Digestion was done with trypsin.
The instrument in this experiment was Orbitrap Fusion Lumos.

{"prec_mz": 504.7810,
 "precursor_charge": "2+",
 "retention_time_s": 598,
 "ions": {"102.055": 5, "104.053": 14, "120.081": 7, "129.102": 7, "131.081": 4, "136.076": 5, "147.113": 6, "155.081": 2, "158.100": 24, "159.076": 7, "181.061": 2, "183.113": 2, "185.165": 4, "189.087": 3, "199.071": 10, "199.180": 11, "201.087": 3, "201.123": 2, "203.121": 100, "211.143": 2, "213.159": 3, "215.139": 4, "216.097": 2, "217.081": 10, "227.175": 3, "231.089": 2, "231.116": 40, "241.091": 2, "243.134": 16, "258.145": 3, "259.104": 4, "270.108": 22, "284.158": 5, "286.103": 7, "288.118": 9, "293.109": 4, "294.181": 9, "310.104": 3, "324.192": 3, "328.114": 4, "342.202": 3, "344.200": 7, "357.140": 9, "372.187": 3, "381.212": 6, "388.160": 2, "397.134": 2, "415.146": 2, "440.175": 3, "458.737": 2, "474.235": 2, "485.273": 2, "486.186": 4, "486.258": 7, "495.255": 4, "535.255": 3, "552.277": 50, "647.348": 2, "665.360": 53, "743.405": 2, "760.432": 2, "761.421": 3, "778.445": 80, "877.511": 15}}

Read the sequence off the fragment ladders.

Precursor m/z 504.7810 at 2+ works out to 1007.547 Da neutral mass.

y series | from C-terminus | start H2O + H+ (19.018):
y1 147.113: +128.095 = K
y2 294.181: +147.068 = F
y3 381.212: +87.031 = S
y4 495.255: +114.043 = N
y5 552.277: +57.022 = G
y6 665.360: +113.083 = L/I
y7 778.445: +113.085 = L/I
y8 877.511: +99.066 = V
Going from the last y ion to the whole peptide (MH+): 131.04 = M

For the b series, read from the N-terminus and start from a proton (1.007):
b2 231.116: +230.109 = possibly E + T, or M + V
b3 344.200: +113.084 = L/I

The matched peptide reads MVIIGNSFK and has a calculated mass of 1007.547 Da. The mass differences alone cannot distinguish L from I.

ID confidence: 99%
Annotated peaks: [(104.05, "imm(M)"), (120.08, "imm(F)"), (129.10, "y1-H2O"), (147.11, "y1"), (185.17, "int(VI-CO)"), (199.18, "int(II-CO)"), (203.12, "a2"), (213.16, "int(VI)"), (227.18, "int(II)"), (231.12, "b2"), (241.09, "int(GNS-H2O)"), (259.10, "int(GNS)"), (294.18, "y2"), (344.20, "b3"), (372.19, "int(IGNS)"), (381.21, "y3"), (495.26, "y4"), (535.26, "y5-NH3"), (552.28, "y5"), (647.35, "y6-H2O"), (665.36, "y6"), (760.43, "y7-H2O"), (761.42, "y7-NH3"), (778.45, "y7"), (877.51, "y8")]